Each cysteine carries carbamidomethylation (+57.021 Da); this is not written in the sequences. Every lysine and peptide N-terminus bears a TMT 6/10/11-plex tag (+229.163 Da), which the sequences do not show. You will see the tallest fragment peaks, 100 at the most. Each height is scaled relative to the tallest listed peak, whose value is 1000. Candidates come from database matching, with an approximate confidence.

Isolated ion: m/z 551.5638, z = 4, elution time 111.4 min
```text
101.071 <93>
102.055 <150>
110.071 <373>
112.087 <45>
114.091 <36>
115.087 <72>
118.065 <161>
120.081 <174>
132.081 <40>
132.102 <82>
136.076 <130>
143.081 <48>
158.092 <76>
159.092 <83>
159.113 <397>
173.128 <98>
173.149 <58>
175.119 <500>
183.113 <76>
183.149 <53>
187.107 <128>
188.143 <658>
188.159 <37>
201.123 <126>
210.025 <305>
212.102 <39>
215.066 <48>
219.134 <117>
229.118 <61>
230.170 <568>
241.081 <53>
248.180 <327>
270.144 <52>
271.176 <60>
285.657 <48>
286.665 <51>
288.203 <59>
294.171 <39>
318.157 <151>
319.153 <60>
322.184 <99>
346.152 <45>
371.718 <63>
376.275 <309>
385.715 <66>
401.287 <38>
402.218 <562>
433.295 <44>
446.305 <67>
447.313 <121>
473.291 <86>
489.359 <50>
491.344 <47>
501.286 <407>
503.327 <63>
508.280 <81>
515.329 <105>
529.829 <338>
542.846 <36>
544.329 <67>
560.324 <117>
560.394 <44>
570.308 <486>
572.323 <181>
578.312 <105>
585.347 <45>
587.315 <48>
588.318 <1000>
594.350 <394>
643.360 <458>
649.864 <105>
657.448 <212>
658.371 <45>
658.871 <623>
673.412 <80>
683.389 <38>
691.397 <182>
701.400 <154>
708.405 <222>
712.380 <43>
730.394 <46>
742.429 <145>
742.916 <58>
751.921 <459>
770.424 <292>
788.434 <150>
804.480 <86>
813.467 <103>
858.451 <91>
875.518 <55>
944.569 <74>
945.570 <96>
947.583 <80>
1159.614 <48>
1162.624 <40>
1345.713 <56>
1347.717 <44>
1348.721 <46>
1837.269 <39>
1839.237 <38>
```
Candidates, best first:
  GDVSISVEEGKENLLR (secure)
Mods: only the fixed ones; Formula: C89[13C]8H165N23[15N]2O32; Monoisotopic mass: 2202.2262 Da; Explained intensity: 55%; Bonds covered: 12 of 15; Species: Mus musculus; Stretches of unproven order: G1-D2, G10-E12
Annotation: 588.318 = b4+, 658.871 = y9++, 230.170 = cleaved tag, 402.218 = b2+, 175.119 = y1+, 570.308 = b4-H2O+, 751.921 = y11++, 501.286 = b3+, 159.113 = internal VS-CO, 594.350 = y8++, 529.829 = y7++, 770.424 = b6-H2O+, 708.405 = y10++, 701.400 = b5+, 788.434 = b6+, 102.055 = imm(E), 187.107 = internal VS, 201.123 = internal SI, 560.324 = a4+, 649.864 = y9-H2O++, 515.329 = y4+, 173.128 = internal SI-CO, 473.291 = a3+, 673.412 = a5+, 183.113 = internal SI-H2O, 158.092 = y1-NH3+, 544.329 = internal EGK, 229.118 = internal VE, 271.176 = y2-NH3+, 288.203 = y2+, 742.916 = y11-H2O++, 112.087 = imm(R-NH3), 585.347 = y8-H2O++, 658.371 = internal GKEN, 401.287 = y3+, 683.389 = b5-H2O+

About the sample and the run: The biological material was derived from Mus musculus. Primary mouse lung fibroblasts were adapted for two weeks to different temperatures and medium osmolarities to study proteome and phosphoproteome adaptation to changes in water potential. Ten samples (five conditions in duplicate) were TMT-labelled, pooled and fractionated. Sample details: material: primary lung fibroblasts; tmt channels: control, hypoosmotic, hyperosmotic, low temperature, high temperature (duplicates) mixed in one run. Digestion enzyme: trypsin. Recorded with HCD fragmentation (instrument: Q Exactive).